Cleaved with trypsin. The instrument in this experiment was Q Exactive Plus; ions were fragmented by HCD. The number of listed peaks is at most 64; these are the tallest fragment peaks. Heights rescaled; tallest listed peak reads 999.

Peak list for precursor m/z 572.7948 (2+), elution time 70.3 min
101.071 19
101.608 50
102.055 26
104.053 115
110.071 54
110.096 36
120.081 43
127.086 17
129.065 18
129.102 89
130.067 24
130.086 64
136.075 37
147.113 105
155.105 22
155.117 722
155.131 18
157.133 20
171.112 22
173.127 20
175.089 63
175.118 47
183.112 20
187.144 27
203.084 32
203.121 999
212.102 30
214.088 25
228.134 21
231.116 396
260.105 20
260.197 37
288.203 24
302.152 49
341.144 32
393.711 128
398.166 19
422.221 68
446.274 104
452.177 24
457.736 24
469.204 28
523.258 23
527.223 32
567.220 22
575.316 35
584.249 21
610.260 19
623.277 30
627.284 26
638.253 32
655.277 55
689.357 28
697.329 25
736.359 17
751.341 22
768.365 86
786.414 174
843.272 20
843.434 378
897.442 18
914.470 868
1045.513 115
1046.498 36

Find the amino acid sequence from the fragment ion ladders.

With m/z 572.7948 and charge 2+, the precursor has a neutral mass of 1143.575 Da.

y series | from C-terminus | start H2O + H+ (19.018):
y1 147.113: +128.095 = K
y2 260.197: +113.084 = L/I
y3 446.274: +186.077 = W
y4 575.316: +129.042 = E
y5 689.357: +114.041 = N
y6 786.414: +97.057 = P
y7 843.434: +57.020 = G
y8 914.470: +71.036 = A
y9 1045.513: +131.043 = M
Between the last y ion and the whole peptide (MH+): 99.07 = V

Stepping through the b ions from the N-terminus, beginning from a proton (1.007):
b2 231.116: +230.109 = a gap, perhaps E + T, or M + V
b3 302.152: +71.036 = A

The matched peptide reads VMAGPNEWLK and has a calculated mass of 1143.575 Da. The ladders do not distinguish L from I.

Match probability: 0.99
Labelled peaks:
147.113 → y1
260.197 → y2
446.274 → y3
575.316 → y4
689.357 → y5
786.414 → y6
393.711 → y6²⁺
843.434 → y7
422.221 → y7²⁺
914.470 → y8
457.736 → y8²⁺
1045.513 → y9
523.258 → y9²⁺
231.116 → b2
302.152 → b3
129.102 → y1-H2O
130.086 → y1-NH3
897.442 → y8-NH3
203.121 → a2
101.071 → internal AG-CO
129.065 → internal AG
175.089 → internal MA-CO
203.084 → internal MA
212.102 → internal PN
260.105 → internal MAG
341.144 → internal PNE
398.166 → internal GPNE
527.223 → internal PNEW
102.055 → imm(E)
104.053 → imm(M)